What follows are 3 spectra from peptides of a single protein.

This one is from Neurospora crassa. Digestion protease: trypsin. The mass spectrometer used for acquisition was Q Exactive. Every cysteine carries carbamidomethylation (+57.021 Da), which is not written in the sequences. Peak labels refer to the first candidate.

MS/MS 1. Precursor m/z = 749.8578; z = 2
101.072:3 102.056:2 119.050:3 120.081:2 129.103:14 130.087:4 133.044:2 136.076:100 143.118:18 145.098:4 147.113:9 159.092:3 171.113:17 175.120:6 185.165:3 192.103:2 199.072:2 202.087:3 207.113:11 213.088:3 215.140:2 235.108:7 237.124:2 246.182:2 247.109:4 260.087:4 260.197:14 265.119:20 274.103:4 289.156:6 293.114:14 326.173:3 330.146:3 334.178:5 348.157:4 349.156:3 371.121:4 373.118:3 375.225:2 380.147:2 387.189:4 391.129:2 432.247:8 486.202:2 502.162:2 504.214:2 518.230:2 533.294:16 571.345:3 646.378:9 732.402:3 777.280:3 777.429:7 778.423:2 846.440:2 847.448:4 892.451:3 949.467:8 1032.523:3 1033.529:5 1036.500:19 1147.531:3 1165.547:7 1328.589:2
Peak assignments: 102.056 = imm E | 129.103 = y(1)-H2O | 130.087 = y(1)-NH3 | 136.076 = imm Y | 143.118 = a(2) | 147.113 = y(1) | 171.113 = b(2) | 207.113 = internal AY-CO | 215.140 = internal LT | 235.108 = internal AY | 260.087 = internal SGD | 260.197 = y(2) | 265.119 = internal YE-CO | 274.103 = internal ESG | 293.114 = internal YE | 334.178 = b(3) | 375.225 = y(3) | 380.147 = internal YES | 387.189 = internal LTGD | 391.129 = internal SGDM | 432.247 = y(4) | 533.294 = y(5) | 646.378 = y(6) | 892.451 = y(8) | 949.467 = y(9) | 1036.500 = y(10) | 1147.531 = y(11)-H2O | 1165.547 = y(11)
Call: VAYESGDMLTGDLK
Est. probability: 0.99
Not ruled out: -

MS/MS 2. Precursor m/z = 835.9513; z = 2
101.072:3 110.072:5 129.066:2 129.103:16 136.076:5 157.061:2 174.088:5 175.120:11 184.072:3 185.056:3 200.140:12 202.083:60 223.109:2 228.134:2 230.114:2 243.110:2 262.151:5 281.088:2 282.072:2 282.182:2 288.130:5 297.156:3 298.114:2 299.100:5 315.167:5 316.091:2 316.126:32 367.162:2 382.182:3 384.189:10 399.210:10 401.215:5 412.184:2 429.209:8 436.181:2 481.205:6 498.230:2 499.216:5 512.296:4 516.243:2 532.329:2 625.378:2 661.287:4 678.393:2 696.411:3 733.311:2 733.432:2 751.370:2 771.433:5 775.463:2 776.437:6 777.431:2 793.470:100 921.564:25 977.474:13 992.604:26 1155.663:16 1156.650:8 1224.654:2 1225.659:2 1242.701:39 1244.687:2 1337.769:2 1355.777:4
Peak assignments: 110.072 = imm H | 136.076 = imm Y | 174.088 = a(2) | 175.120 = y(1) | 184.072 = b(2)-H2O | 185.056 = b(2)-NH3 | 200.140 = internal AK | 202.083 = b(2) | 228.134 = internal NI | 262.151 = y(2) | 282.182 = internal PAL | 288.130 = a(3) | 297.156 = internal SNI-H2O | 298.114 = b(3)-H2O | 299.100 = b(3)-NH3 | 315.167 = internal SNI | 316.126 = b(3) | 382.182 = y(3)-NH3 | 399.210 = y(3) | 401.215 = a(4) | 412.184 = b(4)-NH3 | 429.209 = b(4) | 498.230 = b(5)-H2O | 499.216 = b(5)-NH3 | 512.296 = y(4) | 516.243 = b(5) | 532.329 = internal PALIH | 625.378 = y(5) | 661.287 = b(6)-H2O | 678.393 = y(12)(2+) | 696.411 = y(6) | 733.311 = b(7)-NH3 | 775.463 = y(7)-H2O | 776.437 = y(7)-NH3 | 793.470 = y(7) | 921.564 = y(8) | 992.604 = y(9) | 1155.663 = y(10) | 1225.659 = y(11)-NH3 | 1242.701 = y(11) | 1337.769 = y(12)-H2O | 1355.777 = y(12)
Call: NSNISYAKPALIHSR
Est. probability: 0.99
Not ruled out: -

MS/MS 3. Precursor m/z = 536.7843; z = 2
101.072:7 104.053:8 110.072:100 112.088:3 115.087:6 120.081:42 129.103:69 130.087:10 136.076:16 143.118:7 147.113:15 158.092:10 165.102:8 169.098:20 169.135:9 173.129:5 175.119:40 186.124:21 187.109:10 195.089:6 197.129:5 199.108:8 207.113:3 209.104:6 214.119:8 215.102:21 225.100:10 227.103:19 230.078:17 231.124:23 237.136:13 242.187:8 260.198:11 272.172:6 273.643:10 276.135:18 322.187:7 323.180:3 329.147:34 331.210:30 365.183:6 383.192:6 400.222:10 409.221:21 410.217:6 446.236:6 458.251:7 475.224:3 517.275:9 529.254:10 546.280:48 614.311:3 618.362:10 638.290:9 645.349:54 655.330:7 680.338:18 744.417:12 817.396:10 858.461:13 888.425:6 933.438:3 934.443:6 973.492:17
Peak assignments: 129.103 = y(1)-H2O | 130.087 = y(1)-NH3 | 147.113 = y(1) | 187.109 = a(2) | 215.102 = b(2) | 242.187 = y(2)-H2O | 260.198 = y(2) | 323.180 = y(6)(2+) | 329.147 = b(3) | 645.349 = y(6) | 744.417 = y(7) | 858.461 = y(8)
Call: (ac)-ATNVNAEALK
Est. probability: 0.99
Not ruled out: -

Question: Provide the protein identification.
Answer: Tryptophan--tRNA ligase, cytoplasmic (trp-5, Q1K6W9).

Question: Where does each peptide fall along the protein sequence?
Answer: ATNVNAEALK (2-11), NSNISYAKPALIHSR (283-297), VAYESGDMLTGDLK (377-390).

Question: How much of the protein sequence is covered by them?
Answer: covered=39; length=491 residues; coverage=8%